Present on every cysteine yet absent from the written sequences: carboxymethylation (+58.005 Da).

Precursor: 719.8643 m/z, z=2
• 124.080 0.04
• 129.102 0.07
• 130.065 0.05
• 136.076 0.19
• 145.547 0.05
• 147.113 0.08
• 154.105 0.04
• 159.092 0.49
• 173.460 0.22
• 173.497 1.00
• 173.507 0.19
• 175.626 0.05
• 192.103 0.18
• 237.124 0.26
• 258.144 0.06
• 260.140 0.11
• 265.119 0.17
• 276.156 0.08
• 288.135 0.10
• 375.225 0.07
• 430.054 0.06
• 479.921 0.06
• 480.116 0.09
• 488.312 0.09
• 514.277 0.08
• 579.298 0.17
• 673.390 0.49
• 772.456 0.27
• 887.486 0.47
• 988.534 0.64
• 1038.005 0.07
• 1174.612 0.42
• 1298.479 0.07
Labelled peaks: 129.102 -> y1-H2O; 136.076 -> Y immonium; 147.113 -> y1; 159.092 -> W immonium; 237.124 -> a2; 258.144 -> y2-H2O; 260.140 -> internal-TW-CO; 265.119 -> b2; 276.156 -> y2; 288.135 -> internal-TW; 375.225 -> y3; 488.312 -> y4; 579.298 -> y10-NH3^2; 673.390 -> y6; 772.456 -> y7; 887.486 -> y8; 988.534 -> y9; 1174.612 -> y10
Proposed sequence: YTWTDVGQLVEK
Confidence: 99%
Theoretical neutral mass: 1437.7140 Da
Mass error: +0.0 ppm
Share of listed intensity explained: 65%
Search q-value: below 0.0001
Precursor neutral mass: 1437.714 Da

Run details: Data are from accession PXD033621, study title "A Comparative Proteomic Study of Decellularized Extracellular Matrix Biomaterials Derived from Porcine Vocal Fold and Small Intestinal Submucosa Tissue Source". Taxon: Sus scrofa. Sample conditions: material: vocal fold; treatment: native (not decellularized). Cleavage enzyme: trypsin. Analysis was carried out on Orbitrap Fusion.